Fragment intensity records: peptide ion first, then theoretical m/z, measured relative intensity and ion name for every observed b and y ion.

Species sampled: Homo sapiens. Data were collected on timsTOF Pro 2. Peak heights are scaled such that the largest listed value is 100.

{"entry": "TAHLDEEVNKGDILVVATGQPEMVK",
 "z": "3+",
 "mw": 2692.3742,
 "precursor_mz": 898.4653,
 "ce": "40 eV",
 "mz_array": [817.92, 788.40, 960.48, 889.44, 655.30, 768.39, 902.98, 867.46, 310.15, 953.50, 423.24, 538.26, 597.79, 667.30, 711.85, 1192.62, 949.52, 377.22, 506.26, 1224.61, 579.81, 731.38, 899.99, 603.32, 1078.57, 1046.04, 1137.55, 895.42, 1274.14, 796.35, 1271.70, 1158.62, 1059.55, 1136.08],
 "intensity_array": [100, 73, 68, 66, 65, 62, 60, 57, 52, 52, 49, 48, 47, 46, 46, 45, 42, 39, 38, 36, 34, 34, 33, 32, 32, 31, 31, 30, 29, 24, 23, 18, 16, 14],
 "annotation": ["b(15)++", "y(7)+", "y(9)+", "y(8)+", "b(12)++", "b(14)++", "b(17)++", "b(16)++", "b(3)+", "b(18)++", "b(4)+", "b(5)+", "b(11)++", "b(6)+", "b(13)++", "y(22)++", "y(18)++", "y(3)+", "y(4)+", "b(23)++", "y(11)++", "y(6)+", "y(17)++", "y(5)+", "y(20)++", "b(20)++", "b(10)+", "b(8)+", "b(24)++", "b(7)+", "y(12)+", "y(11)+", "y(10)+", "y(21)++"]}

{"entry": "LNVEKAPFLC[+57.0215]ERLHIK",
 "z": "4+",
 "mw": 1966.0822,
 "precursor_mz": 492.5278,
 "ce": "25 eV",
 "mz_array": [756.43, 478.26, 854.45, 534.80, 820.95, 608.34, 1215.67, 870.48, 692.38, 955.51, 795.48, 655.38, 656.86],
 "intensity_array": [100, 99, 89, 67, 65, 62, 56, 53, 36, 30, 28, 26, 13],
 "annotation": ["y(12)++", "y(7)++", "b(14)++", "y(8)++", "y(13)++", "y(9)++", "y(9)+", "y(14)++", "y(11)++", "y(7)+", "y(6)+", "b(6)+", "y(10)++"]}

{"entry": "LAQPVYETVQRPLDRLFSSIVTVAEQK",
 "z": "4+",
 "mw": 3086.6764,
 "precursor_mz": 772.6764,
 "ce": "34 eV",
 "mz_array": [338.19, 313.19, 643.35, 675.37, 1208.65, 902.46, 509.31, 410.24, 774.44, 1057.57, 1339.73, 1101.09, 1290.20, 574.32, 475.25, 1157.63],
 "intensity_array": [100, 98, 97, 93, 85, 71, 61, 58, 53, 53, 52, 51, 50, 41, 27, 19],
 "annotation": ["y(6)++", "b(3)+", "b(11)++", "y(6)+", "y(11)+", "b(8)+", "b(5)+", "b(4)+", "y(7)+", "b(18)++", "y(23)++", "b(19)++", "y(22)++", "y(5)+", "y(4)+", "b(20)++"]}

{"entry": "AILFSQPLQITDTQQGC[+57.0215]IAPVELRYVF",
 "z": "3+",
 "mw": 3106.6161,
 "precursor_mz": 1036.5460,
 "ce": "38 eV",
 "mz_array": [660.37, 683.86, 511.79, 603.85, 1022.57, 1111.65, 998.57, 1093.60, 998.99, 1332.18, 1055.54, 265.15, 1224.63, 547.31, 776.40, 712.37, 584.32, 1119.56, 298.21, 826.45, 1176.11, 1340.71, 428.22, 840.43, 445.28, 1423.74, 1422.24, 1684.89, 532.31, 1206.69, 948.47, 890.96, 1556.83, 870.51, 1327.73, 925.51, 1366.72, 697.40, 757.42, 1212.70, 1428.77],
 "intensity_array": [100, 58, 54, 39, 38, 38, 36, 36, 36, 36, 33, 31, 31, 31, 30, 29, 29, 28, 27, 26, 25, 24, 24, 23, 23, 23, 22, 21, 21, 16, 16, 16, 15, 15, 15, 13, 13, 12, 6, 6, 5],
 "annotation": ["b(6)+", "y(11)++", "y(8)++", "y(10)++", "y(8)+", "b(10)+", "b(9)+", "y(9)+", "y(17)++", "y(23)++", "y(18)++", "y(2)+", "y(21)++", "y(9)++", "y(13)++", "y(12)++", "y(4)+", "y(19)++", "b(3)+", "y(6)+", "y(20)++", "b(24)++", "y(3)+", "y(14)++", "b(4)+", "y(12)+", "b(25)++", "b(15)+", "b(5)+", "y(10)+", "y(16)++", "y(15)++", "b(14)+", "b(8)+", "b(12)+", "y(7)+", "y(11)+", "y(5)+", "b(7)+", "b(11)+", "b(13)+"]}

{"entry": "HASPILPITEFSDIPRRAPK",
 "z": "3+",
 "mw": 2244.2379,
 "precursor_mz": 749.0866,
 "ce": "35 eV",
 "mz_array": [975.56, 296.14, 1054.60, 870.49, 813.95, 1019.08, 837.54, 708.88, 619.36],
 "intensity_array": [100, 75, 75, 53, 44, 40, 34, 16, 12],
 "annotation": ["y(17)++", "b(3)+", "y(19)++", "y(15)++", "y(14)++", "y(18)++", "y(7)+", "y(12)++", "b(6)+"]}